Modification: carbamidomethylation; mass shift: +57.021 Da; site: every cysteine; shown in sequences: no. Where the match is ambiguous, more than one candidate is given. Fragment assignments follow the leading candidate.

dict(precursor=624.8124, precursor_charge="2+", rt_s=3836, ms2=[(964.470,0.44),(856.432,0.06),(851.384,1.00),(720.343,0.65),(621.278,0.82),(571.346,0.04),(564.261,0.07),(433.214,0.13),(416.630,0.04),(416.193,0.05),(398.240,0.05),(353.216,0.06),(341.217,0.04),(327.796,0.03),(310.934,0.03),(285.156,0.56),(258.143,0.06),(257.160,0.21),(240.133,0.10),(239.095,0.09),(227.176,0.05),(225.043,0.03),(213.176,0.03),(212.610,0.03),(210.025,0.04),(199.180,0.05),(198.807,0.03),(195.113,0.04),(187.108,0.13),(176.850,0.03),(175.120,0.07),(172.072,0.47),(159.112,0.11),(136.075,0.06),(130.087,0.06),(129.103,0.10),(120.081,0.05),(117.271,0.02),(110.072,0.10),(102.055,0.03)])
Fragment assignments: y1 at 175.120, y5 at 433.214, y6 at 564.261, y7 at 621.278, y8 at 720.343, y9 at 851.384, y10 at 964.470, b2 at 172.072, b3 at 285.156, b4 at 398.240, y5-17 at 416.193, a3 at 257.160, int(IL-28) at 199.180, int(IL) at 227.176, int(NIL) at 341.217
Candidate: GNILMVGMGGSGR (99%)
Modifications: none | Molecular formula: C50H89N17O16S2 | Theoretical neutral mass: 1247.6115 Da | Cleavages seen: 8 of 12 | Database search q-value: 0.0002 | Protein match: Dynein, axonemal, heavy chain 3, isoform D (Dnah3, Q9VZ77) | Protein positions: 2645-2657 | Protein's organism: Drosophila melanogaster | Order not fixed by the main ion series: G1-N2, G9-G12

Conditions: Origin (species): Drosophila melanogaster. Proteolysis was carried out with trypsin. Instrument = Q Exactive.